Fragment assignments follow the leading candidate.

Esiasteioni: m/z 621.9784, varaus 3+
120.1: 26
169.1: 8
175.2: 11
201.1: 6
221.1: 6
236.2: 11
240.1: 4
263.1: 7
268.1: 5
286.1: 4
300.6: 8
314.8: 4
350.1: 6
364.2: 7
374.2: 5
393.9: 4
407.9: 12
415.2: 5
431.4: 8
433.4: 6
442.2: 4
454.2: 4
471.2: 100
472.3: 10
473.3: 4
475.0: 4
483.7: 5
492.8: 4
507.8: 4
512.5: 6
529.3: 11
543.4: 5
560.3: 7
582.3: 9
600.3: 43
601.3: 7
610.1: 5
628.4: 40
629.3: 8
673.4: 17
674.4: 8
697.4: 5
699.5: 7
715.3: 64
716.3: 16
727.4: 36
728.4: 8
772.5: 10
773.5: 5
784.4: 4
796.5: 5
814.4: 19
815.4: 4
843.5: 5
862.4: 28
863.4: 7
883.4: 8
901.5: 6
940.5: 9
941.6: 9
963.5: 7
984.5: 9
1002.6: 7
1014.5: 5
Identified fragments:
m/z 120.1: immonium F
m/z 169.1: b2-H2O
m/z 175.2: y1
m/z 236.2: y4^2
m/z 286.1: y2-NH3
m/z 300.6: y5^2
m/z 314.8: b6^2
m/z 364.2: b7^2
m/z 374.2: y3
m/z 407.9: b8^2
m/z 454.2: y4-NH3
m/z 471.2: y4
m/z 472.3: y4+i
m/z 529.3: b5
m/z 582.3: y5-H2O
m/z 600.3: y5
m/z 601.3: y5+i
m/z 628.4: b6
m/z 629.3: b6+i
m/z 699.5: a7
m/z 715.3: y6
m/z 716.3: y6+i
m/z 727.4: b7
m/z 728.4: b7+i
m/z 772.5: b15-H2O^2
m/z 796.5: b8-H2O
m/z 814.4: b8
m/z 815.4: b8+i
m/z 862.4: y7
m/z 863.4: y7+i
m/z 883.4: b9-H2O
m/z 901.5: b9
m/z 963.5: y8
m/z 984.5: b10-H2O
m/z 1002.6: b10
Match: SVRGEVVSSTFDEPAQR, 0.99
Theoretical neutral mass: 1862.9123 Da
Intensity explained: 77%
Order not shown by the fragments: S1-E5, A15-Q16

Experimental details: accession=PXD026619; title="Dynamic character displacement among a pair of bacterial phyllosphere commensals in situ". The study covers Rhizobium sp. Leaf68 and Sphingomonas sp. Leaf257. Enzyme used for proteolysis: trypsin. Fragmentation: HCD; instrument: Orbitrap Fusion. Fragments were measured at unit resolution, so match them within 0.5 m/z.